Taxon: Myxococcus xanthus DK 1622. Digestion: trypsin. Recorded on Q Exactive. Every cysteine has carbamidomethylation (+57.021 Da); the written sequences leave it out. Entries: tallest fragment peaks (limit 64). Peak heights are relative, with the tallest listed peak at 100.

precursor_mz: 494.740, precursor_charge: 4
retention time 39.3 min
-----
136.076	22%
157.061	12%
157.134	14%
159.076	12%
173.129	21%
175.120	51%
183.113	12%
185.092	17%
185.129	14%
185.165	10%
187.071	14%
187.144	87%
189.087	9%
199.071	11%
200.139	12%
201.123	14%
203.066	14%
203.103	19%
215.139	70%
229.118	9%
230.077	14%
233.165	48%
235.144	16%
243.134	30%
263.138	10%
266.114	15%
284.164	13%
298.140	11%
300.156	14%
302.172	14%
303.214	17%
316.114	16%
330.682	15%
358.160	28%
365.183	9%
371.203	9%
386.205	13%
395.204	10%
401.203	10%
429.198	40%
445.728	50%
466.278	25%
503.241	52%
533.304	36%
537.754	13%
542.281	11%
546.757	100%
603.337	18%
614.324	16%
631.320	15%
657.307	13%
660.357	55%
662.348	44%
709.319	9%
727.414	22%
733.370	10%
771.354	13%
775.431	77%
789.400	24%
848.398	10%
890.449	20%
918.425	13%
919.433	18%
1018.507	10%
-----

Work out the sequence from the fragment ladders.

For the precursor at m/z 494.740 in charge state 4+, the neutral mass is 1974.931 Da.

y series, read from the C-terminus, beginning at water plus a proton (19.018):
y1 175.120: +156.102 = R
y2 303.214: +128.094 = K
y3 466.278: +163.064 = Y
y4 603.337: +137.059 = H
y5 660.357: +57.020 = G
y6 789.400: +129.043 = E
y7 890.449: +101.049 = T
From the end of the y ladder to the whole peptide (MH+): 1085.49 = an unassigned stretch

b series, read from the N-terminus, starting from a proton (1.007):
b2 243.134: +242.127 = maybe E + L/I, or K + N; order not shown
b3 358.160: +115.026 = D
b4 429.198: +71.038 = A
b5 542.281: +113.083 = L/I
b6 657.307: +115.026 = D
b7 771.354: +114.047 = N

From b 771.354, y 890.449 and the neutral mass: 315.14 = an unassigned stretch

The steps fix (242.127 Da)DALDN(315.14 Da)TEGHYKR, where a mass stands for residues that they leave open. Each L may be isoleucine.

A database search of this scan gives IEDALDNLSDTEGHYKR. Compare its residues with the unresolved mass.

Gap 242.127 -> IE (242.127)
Gap 315.14 -> LSD (315.143)
The whole peptide comes to 1974.928 Da, against 1974.931 measured.

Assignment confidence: 99%
Matched peaks:
mz,ion
175.120,y1
303.214,y2
466.278,y3
603.337,y4
302.172,y4^2
660.357,y5
330.682,y5^2
789.400,y6
395.204,y6^2
890.449,y7
445.728,y7^2
503.241,y8^2
546.757,y9^2
243.134,b2
358.160,b3
429.198,b4
542.281,b5
657.307,b6
771.354,b7
537.754,y9-H2O^2
709.319,y12-NH3^2
215.139,a2
401.203,a4
157.134,internal-AL-CO
159.076,internal-DA-CO
173.129,internal-LS-CO
183.113,internal-LS-H2O
185.129,internal-AL
187.071,internal-DA
201.123,internal-LS
203.066,internal-SD
229.118,internal-LD
230.077,internal-DN
300.156,internal-DAL
316.114,internal-EDA
136.076,imm Y